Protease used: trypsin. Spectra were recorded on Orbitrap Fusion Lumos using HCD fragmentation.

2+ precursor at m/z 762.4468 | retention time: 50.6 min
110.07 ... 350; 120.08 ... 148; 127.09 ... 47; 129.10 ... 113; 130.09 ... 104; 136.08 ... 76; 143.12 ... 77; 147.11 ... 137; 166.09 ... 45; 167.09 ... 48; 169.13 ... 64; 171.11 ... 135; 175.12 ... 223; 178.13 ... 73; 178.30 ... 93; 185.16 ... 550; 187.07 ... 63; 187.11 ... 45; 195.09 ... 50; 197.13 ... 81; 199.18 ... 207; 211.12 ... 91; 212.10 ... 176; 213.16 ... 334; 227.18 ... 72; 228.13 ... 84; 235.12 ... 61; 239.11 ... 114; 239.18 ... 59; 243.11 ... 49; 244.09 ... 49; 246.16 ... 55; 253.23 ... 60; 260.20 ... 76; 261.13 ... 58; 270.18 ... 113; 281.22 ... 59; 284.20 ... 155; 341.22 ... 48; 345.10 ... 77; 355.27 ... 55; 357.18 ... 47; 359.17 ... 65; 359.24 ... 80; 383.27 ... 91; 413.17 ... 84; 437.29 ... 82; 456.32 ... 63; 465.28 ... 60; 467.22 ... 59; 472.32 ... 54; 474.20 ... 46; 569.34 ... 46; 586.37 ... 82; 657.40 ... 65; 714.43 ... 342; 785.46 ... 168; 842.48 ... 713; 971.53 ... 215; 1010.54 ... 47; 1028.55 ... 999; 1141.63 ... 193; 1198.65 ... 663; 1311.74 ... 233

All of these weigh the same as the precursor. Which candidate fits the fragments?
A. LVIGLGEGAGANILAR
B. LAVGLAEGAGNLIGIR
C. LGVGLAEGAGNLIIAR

Final answer: A, LVIGLGEGAGANILAR.

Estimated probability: 99%
Peak assignments: y_1 = 175.12; y_2 = 246.16; y_3 = 359.24; y_4 = 472.32; y_5 = 586.37; y_6 = 657.40; y_7 = 714.43; y_8 = 785.46; y_9 = 842.48; y_10 = 971.53; y_11 = 1028.55; y_12 = 1141.63; y_13 = 1198.65; y_14 = 1311.74; b_2 = 213.16; b_4 = 383.27; y_5-NH3 = 569.34; y_11-H2O = 1010.54; a_2 = 185.16; a_4 = 355.27; internal IG-CO = 143.12; internal IG = 171.11; internal GE = 187.07; internal IL-CO = 199.18; internal IL = 227.18; internal NI = 228.13; internal GAN = 243.11; internal GEG = 244.09; internal VIG = 270.18; internal IGL = 284.20; internal NIL = 341.22; internal GLGE = 357.18